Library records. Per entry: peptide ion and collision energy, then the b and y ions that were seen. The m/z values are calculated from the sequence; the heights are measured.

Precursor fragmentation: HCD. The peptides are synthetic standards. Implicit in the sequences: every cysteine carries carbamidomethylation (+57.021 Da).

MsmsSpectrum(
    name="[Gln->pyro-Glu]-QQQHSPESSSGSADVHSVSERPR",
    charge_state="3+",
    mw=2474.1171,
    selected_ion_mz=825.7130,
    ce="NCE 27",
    m_z=np.array([175.119, 240.098, 272.172, 368.156, 415.728, 428.273, 484.257, 505.215, 533.791, 591.305, 592.247, 644.347, 698.850, 742.366, 785.882, 818.343, 823.346, 829.398, 830.448, 866.862, 905.375, 942.446, 985.962, 1024.433, 1054.491, 1102.484, 1409.556]),
    I=np.array([1, 2, 2, 3, 1, 4, 3, 21, 23, 2, 42, 2, 2, 2, 4, 5, 2, 11, 4, 2, 2, 100, 45, 2, 10, 2, 4]),
    label=["y1", "b2", "y2", "b3", "y7²⁺", "y3", "y8²⁺", "b4", "y9²⁺", "y10²⁺", "b5", "y5", "y13²⁺", "y14²⁺", "y15²⁺", "b7", "b16²⁺", "y16²⁺", "y7", "b17²⁺", "b8", "y18²⁺", "y19²⁺", "b20²⁺", "y20²⁺", "b21²⁺", "b14"]
)

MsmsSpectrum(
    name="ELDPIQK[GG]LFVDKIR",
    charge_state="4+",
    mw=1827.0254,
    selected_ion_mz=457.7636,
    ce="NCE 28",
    m_z=np.array([175.119, 208.653, 243.134, 266.166, 288.203, 315.700, 358.161, 378.233, 389.235, 416.298, 420.919, 445.777, 455.214, 458.614, 490.965, 529.307, 531.325, 566.846, 630.875, 687.417, 735.943, 777.462, 890.546]),
    I=np.array([3, 2, 3, 2, 3, 6, 2, 9, 12, 5, 6, 12, 2, 8, 100, 29, 17, 15, 24, 16, 5, 10, 3]),
    label=["y1", "y3²⁺", "b2", "y4²⁺", "y2", "y5²⁺", "b3", "y8³⁺", "y6²⁺", "y3", "y9³⁺", "y7²⁺", "b4", "y10³⁺", "y11³⁺", "y12³⁺", "y4", "y8²⁺", "y9²⁺", "y10²⁺", "y11²⁺", "y6", "y7"]
)

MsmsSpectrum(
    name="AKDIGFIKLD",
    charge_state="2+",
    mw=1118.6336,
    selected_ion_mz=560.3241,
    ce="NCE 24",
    m_z=np.array([200.139, 247.129, 315.166, 375.224, 428.250, 493.805, 524.805, 692.398, 745.424, 805.482, 873.519, 920.509]),
    I=np.array([80, 40, 60, 40, 40, 100, 40, 80, 40, 40, 40, 100]),
    label=["b2", "y2", "b3", "y3", "b4", "b9²⁺", "y9²⁺", "y6", "b7", "y7", "b8", "y8"]
)

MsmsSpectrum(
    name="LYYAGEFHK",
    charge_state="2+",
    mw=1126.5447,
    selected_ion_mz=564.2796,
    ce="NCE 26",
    m_z=np.array([147.113, 277.155, 284.172, 426.206, 431.240, 440.218, 507.738, 511.255, 560.283, 617.304, 688.341, 851.405, 981.446, 1014.468]),
    I=np.array([3, 41, 5, 21, 4, 10, 15, 2, 2, 25, 36, 100, 2, 12]),
    label=["y1", "b2", "y2", "y7²⁺", "y3", "b3", "y8²⁺", "b4", "y4", "y5", "y6", "y7", "b8", "y8"]
)

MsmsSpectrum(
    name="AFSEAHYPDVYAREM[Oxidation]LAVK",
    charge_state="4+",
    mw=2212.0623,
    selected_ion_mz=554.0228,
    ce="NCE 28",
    m_z=np.array([147.113, 219.113, 246.181, 469.915, 524.269, 548.795, 569.956, 593.635, 598.329, 636.649, 655.842, 665.660, 704.369, 714.682, 785.900, 854.430, 889.948]),
    I=np.array([3, 9, 2, 3, 1, 3, 5, 9, 9, 5, 2, 100, 19, 16, 11, 3, 2]),
    label=["y1", "b2", "y2", "y12³⁺", "y13³⁺", "y9²⁺", "y14³⁺", "y15³⁺", "y10²⁺", "y16³⁺", "y11²⁺", "y17³⁺", "y12²⁺", "y18³⁺", "y13²⁺", "y14²⁺", "y15²⁺"]
)

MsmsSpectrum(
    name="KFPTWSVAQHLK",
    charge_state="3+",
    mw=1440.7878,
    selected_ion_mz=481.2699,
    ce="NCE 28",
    m_z=np.array([147.113, 260.197, 276.171, 298.679, 330.679, 348.214, 374.195, 391.730, 397.256, 459.248, 474.271, 484.769, 525.314, 535.293, 583.819, 591.806, 596.352, 648.348, 657.354, 660.350, 695.420, 747.382, 782.452, 846.451, 968.531, 1045.547, 1069.579]),
    I=np.array([9, 9, 12, 16, 5, 16, 6, 17, 17, 1, 19, 7, 19, 6, 76, 5, 100, 7, 23, 11, 33, 21, 35, 5, 7, 2, 4]),
    label=["y1", "y2", "b2", "y5²⁺", "b5²⁺", "y6²⁺", "b6²⁺", "y7²⁺", "y3", "b8²⁺", "b4", "y8²⁺", "y4", "y9²⁺", "y10²⁺", "b10²⁺", "y5", "b11²⁺", "y11²⁺", "b5", "y6", "b6", "y7", "b7", "y8", "b9", "y9"]
)

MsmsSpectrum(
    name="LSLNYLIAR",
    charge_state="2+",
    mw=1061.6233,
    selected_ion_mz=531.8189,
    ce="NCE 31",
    m_z=np.array([175.119, 201.123, 246.156, 359.240, 428.250, 431.761, 472.324, 591.314, 635.388, 704.398, 749.430, 862.515, 949.547]),
    I=np.array([11, 34, 17, 32, 4, 2, 53, 4, 61, 1, 100, 59, 59]),
    label=["y1", "b2", "y2", "y3", "b4", "y7²⁺", "y4", "b5", "y5", "b6", "y6", "y7", "y8"]
)

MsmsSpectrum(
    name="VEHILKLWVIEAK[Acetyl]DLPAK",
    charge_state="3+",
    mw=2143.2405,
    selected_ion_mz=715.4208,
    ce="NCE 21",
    m_z=np.array([147.113, 315.203, 366.177, 428.287, 457.253, 479.261, 510.305, 513.795, 543.314, 559.840, 592.345, 616.382, 680.903, 713.419, 716.422, 784.456, 801.474, 833.524, 858.988, 890.043, 913.499, 915.530, 1026.583, 1118.672, 1125.651]),
    I=np.array([8, 77, 7, 12, 12, 11, 33, 27, 12, 85, 11, 77, 55, 43, 48, 62, 15, 38, 61, 11, 88, 100, 40, 26, 15]),
    label=["y1", "y3", "b3", "y4", "y8²⁺", "b4", "b8²⁺", "y9²⁺", "y5", "b9²⁺", "b5", "b10²⁺", "b11²⁺", "y6", "b12²⁺", "y7", "b13²⁺", "b7", "b14²⁺", "y15²⁺", "y8", "b15²⁺", "y9", "b9", "y10"]
)

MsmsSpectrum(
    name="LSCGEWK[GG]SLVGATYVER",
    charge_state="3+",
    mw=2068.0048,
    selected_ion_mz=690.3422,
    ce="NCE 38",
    m_z=np.array([175.119, 201.123, 304.162, 403.230, 547.218, 566.293, 667.341, 733.297, 738.378, 795.400, 894.468, 975.435, 1007.552, 1094.584, 1336.722]),
    I=np.array([25, 29, 6, 10, 3, 15, 18, 5, 14, 100, 41, 3, 10, 27, 3]),
    label=["y1", "b2", "y2", "y3", "b5", "y4", "y5", "b6", "y6", "y7", "y8", "b7", "y9", "y10", "y11"]
)

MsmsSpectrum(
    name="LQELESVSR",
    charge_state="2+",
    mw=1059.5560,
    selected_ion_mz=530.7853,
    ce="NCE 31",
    m_z=np.array([175.119, 242.150, 262.151, 361.219, 371.193, 448.251, 474.243, 577.294, 690.378, 819.421, 947.479]),
    I=np.array([4, 31, 5, 3, 12, 21, 1, 25, 36, 100, 7]),
    label=["y1", "b2", "y2", "y3", "b3", "y4", "y8²⁺", "y5", "y6", "y7", "y8"]
)

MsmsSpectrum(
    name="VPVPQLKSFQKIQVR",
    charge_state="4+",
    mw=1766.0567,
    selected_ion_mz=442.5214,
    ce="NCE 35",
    m_z=np.array([175.119, 197.128, 258.169, 274.187, 322.216, 386.245, 402.246, 418.252, 458.945, 459.780, 491.296, 503.296, 515.330, 524.319, 567.343, 623.885, 643.425, 687.914, 736.441, 771.484, 785.975, 918.552, 1005.584, 1133.679, 1246.763]),
    I=np.array([13, 33, 2, 6, 3, 1, 25, 2, 1, 3, 100, 12, 27, 4, 12, 25, 15, 11, 43, 6, 1, 5, 14, 7, 5]),
    label=["y1", "b2", "y4²⁺", "y2", "y5²⁺", "y6²⁺", "y3", "b11³⁺", "y11³⁺", "y7²⁺", "y12³⁺", "y8²⁺", "y4", "y13³⁺", "y9²⁺", "y10²⁺", "y5", "y11²⁺", "y12²⁺", "y6", "y13²⁺", "y7", "y8", "y9", "y10"]
)

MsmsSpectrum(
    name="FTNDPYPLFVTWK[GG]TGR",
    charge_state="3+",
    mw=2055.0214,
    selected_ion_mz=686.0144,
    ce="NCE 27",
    m_z=np.array([175.119, 232.140, 249.123, 288.167, 333.188, 363.166, 381.206, 431.730, 478.193, 481.264, 554.799, 575.246, 575.326, 659.867, 738.309, 741.399, 761.405, 789.925, 835.362, 847.438, 862.453, 904.460, 948.446, 954.984, 961.521, 1095.515, 1108.590, 1194.583, 1221.674, 1295.631, 1318.727, 1481.790]),
    I=np.array([4, 9, 39, 2, 30, 4, 17, 26, 35, 9, 7, 4, 42, 74, 31, 14, 53, 72, 7, 20, 100, 27, 33, 7, 46, 19, 37, 3, 8, 4, 46, 3]),
    label=["y1", "y2", "b2", "y4²⁺", "y3", "b3", "y5²⁺", "y6²⁺", "b4", "y7²⁺", "y8²⁺", "b5", "y4", "y10²⁺", "b6", "y11²⁺", "y5", "y12²⁺", "b7", "y13²⁺", "y6", "y14²⁺", "b8", "y15²⁺", "y7", "b9", "y8", "b10", "y9", "b11", "y10", "y11"]
)